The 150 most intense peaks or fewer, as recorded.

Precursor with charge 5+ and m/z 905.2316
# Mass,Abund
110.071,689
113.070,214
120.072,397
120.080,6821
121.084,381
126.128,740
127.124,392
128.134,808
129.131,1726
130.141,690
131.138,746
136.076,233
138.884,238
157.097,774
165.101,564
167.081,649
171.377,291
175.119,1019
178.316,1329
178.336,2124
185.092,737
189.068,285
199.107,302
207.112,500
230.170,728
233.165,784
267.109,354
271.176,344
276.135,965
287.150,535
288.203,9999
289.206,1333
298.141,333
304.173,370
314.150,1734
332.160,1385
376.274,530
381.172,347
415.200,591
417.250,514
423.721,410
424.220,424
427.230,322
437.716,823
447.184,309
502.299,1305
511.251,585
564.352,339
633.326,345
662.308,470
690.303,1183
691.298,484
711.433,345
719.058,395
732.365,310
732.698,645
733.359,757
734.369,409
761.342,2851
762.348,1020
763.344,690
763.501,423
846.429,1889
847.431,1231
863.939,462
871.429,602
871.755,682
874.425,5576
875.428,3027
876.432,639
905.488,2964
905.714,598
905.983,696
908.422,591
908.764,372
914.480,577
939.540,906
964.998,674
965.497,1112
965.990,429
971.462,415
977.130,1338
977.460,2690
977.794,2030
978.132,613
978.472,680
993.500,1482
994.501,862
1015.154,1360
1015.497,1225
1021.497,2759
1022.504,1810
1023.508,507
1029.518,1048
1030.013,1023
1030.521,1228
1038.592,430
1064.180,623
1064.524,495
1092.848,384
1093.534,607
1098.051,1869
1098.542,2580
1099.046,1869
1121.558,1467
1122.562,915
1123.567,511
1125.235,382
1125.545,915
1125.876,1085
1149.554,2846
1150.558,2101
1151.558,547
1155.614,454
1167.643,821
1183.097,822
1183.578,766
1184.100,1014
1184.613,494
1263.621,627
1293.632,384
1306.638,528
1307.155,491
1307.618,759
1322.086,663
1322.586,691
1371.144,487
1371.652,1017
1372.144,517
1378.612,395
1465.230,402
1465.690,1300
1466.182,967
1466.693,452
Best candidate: FRC[+57.0215]PEALFQPSFLGMESC[+57.0215]GIHETTFNSIMK[+229.1629]C[+57.0215]DVDIR (confidence 0.99)
Modifications: carbamidomethylation on C3, carbamidomethylation on C18, a TMT 6/10/11-plex tag on K30 and carbamidomethylation on C31
Elemental formula: C194[13C]4H306N51[15N]O59S5
Monoisotopic mass: 4521.1251 Da
Precursor mass error: -0.8 ppm
Intensity explained: 68%
Bonds covered: 20 of 35
Residues whose order the peaks leave open: F1-R2, C3-E5, S11-L13, G14-M15, S17-C18, G19-I20, F25-I28, M29-D32, V33-D34
Peak identities: 175.12 y1, 288.20 y2, 502.30 y4, 633.33 y8 2+, 863.94 y12 2+, 914.48 y13 2+, 965.00 y14 2+, 1029.52 y15 2+, 1098.05 y16 2+, 732.37 y16 3+, 1183.10 y18 2+, 1306.64 y20 2+, 871.43 y20 3+, 1371.14 y21 2+, 977.13 y23 3+, 1092.85 y26 3+, 304.17 b2, 690.30 b5, 761.34 b6, 381.17 b6 2+, 874.43 b7, 437.72 b7 2+, 1021.50 b8, 511.25 b8 2+, 1149.55 b9, 271.18 y2-NH3, 287.15 b2-NH3, 447.18 b3-NH3, 662.31 a5, 846.43 a7, 993.50 a8, 1121.56 a9, 157.10 PS-CO internal, 167.08 PS-H2O internal, 185.09 PS internal, 189.07 GM internal, 267.11 HE internal, 276.14 FQ internal, 298.14 PEA internal, 314.15 PSF-H2O internal, 332.16 PSF internal, 110.07 H immonium, 120.08 F immonium, 230.17 intact tag, 126.13 reporter, 127.12 reporter, 128.13 reporter, 129.13 reporter, 130.14 reporter, 131.14 reporter, 121.08 F immonium isotope, 289.21 y2 isotope, 732.70 y16 3+ isotope, 762.35 b6 isotope, 847.43 a7 isotope, 875.43 b7 isotope, 876.43 b7 2nd isotope, 965.50 y14 2+ isotope, 965.99 y14 2+ 2nd isotope, 977.46 y23 3+ isotope, 977.79 y23 3+ 2nd isotope, 978.13 y23 3+ 3rd isotope, 994.50 a8 isotope, 1022.50 b8 isotope, 1023.51 b8 2nd isotope, 1030.01 y15 2+ isotope, 1030.52 y15 2+ 2nd isotope, 1122.56 a9 isotope, 1123.57 a9 2nd isotope, 1150.56 b9 isotope, 1151.56 b9 2nd isotope, 1371.65 y21 2+ isotope, 1372.14 y21 2+ 2nd isotope

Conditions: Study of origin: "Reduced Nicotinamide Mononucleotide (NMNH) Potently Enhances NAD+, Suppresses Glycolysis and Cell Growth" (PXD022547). The material is from Homo sapiens. The sample: material: cultured cells. Proteins were subjected to digestion with trypsin. Run on Orbitrap Fusion Lumos, fragmented with HCD.